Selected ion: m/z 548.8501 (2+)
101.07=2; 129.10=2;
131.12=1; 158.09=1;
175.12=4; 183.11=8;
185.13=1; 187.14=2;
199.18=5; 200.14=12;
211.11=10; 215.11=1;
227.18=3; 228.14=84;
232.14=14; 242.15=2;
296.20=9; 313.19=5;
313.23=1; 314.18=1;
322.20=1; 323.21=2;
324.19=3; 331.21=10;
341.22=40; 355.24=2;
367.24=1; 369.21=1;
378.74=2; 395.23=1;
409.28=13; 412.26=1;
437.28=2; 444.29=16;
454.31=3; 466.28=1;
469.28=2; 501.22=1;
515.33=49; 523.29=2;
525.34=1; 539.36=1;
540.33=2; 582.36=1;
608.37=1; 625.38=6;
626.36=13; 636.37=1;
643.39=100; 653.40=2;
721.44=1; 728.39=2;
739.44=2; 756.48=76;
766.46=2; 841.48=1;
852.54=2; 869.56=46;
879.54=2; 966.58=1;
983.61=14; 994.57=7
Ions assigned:
175.12,y(1) +R
232.14,y(2) +G
331.21,y(3) +V
444.29,y(4) +L
515.33,y(5) +A
643.39,y(6) +Q
322.20,y(6)(2+)
756.48,y(7) +L
378.74,y(7)(2+)
869.56,y(8) +L
983.61,y(9) +N
228.14,b(2) +LN
341.22,b(3) +L
454.31,b(4) +L
582.36,b(5) +Q
653.40,b(6) +A
158.09,y(1)-17
215.11,y(2)-17
314.18,y(3)-17
626.36,y(6)-17
739.44,y(7)-17
966.58,y(9)-17
211.11,b(2)-17
323.21,b(3)-18
324.19,b(3)-17
437.28,b(4)-17
636.37,b(6)-17
200.14,a(2)
313.23,a(3)
185.13,int. AL
199.18,int. LL-28
227.18,int. LL
242.15,int. LQ
313.19,int. LQA
355.24,int. LLQ
412.26,int. QALV
469.28,int. NLLQ
101.07,imm Q
Proposed sequence: LNLLQALVGR (near certain)
Formula: C49H89N15O13; Calculated mass: 1095.6764 Da; Intensity explained: 88%; Bonds covered: 9 of 9; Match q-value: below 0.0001; Source protein: Glycine--tRNA ligase beta subunit (glyS, Q72AU3); Location: 675-684; Species: Nitratidesulfovibrio vulgaris

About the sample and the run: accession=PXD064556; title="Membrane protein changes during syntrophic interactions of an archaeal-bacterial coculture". The study's record names Nitratidesulfovibrio vulgaris str. Hildenborough and Methanococcus maripaludis S2. Sample details: material: whole cells; medium: CCMA medium, anaerobic, 37 °C; time: stationary phase. Peptides were generated by digestion with trypsin. Spectra were acquired by HCD fragmentation; the instrument was Orbitrap Exploris 480.